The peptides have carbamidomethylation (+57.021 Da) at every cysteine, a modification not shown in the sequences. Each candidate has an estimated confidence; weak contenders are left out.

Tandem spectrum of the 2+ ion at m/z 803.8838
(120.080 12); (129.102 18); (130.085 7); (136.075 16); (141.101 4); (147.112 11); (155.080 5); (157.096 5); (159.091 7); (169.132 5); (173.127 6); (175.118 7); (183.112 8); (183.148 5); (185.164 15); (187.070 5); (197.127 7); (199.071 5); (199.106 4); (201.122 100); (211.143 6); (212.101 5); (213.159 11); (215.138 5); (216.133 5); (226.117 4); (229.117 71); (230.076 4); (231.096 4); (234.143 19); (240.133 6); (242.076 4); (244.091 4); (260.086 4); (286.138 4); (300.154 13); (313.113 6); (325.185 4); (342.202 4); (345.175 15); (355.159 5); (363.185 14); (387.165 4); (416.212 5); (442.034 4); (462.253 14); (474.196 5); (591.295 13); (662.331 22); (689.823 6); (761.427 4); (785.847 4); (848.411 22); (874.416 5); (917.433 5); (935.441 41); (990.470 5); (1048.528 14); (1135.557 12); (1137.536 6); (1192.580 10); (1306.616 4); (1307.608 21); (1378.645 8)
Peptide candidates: {"DLAN[+0.9840]GSLSWAEVESK": "confident"}
PTMs: deamidation on N4 | Theoretical neutral mass: 1605.7522 Da | Error: +0.5 ppm | Cleavages seen: 13 of 14 | Organism: Sparus aurata | Order not shown by the fragments: D1-L2
Peaks accounted for: 129.102 -> y1-H2O, 130.085 -> y1-NH3, 147.112 -> y1, 159.091 -> immonium W, 187.070 -> int. AN[+0.9840], 201.122 -> a2, 216.133 -> y2-H2O, 229.117 -> b2, 234.143 -> y2, 242.076 -> int. N[+0.9840]GS-H2O, 244.091 -> int. AN[+0.9840]G, 260.086 -> int. N[+0.9840]GS, 300.154 -> b3, 345.175 -> y3-H2O, 363.185 -> y3, 387.165 -> int. WAE, 462.253 -> y4, 474.196 -> int. SWAE, 591.295 -> y5, 662.331 -> y6, 689.823 -> y13^2, 848.411 -> y7, 917.433 -> y8-H2O, 935.441 -> y8, 1048.528 -> y9, 1135.557 -> y10, 1192.580 -> y11, 1307.608 -> y12, 1378.645 -> y13

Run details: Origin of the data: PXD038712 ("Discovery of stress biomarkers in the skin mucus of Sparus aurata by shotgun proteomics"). Source organism: Sparus aurata. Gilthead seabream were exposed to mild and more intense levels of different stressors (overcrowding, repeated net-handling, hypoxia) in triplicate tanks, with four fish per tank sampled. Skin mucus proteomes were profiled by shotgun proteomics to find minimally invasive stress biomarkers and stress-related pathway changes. Experimental condition: material: skin mucus; treatment: repeated net-handling. The enzyme used for digestion was trypsin. Run on Q Exactive.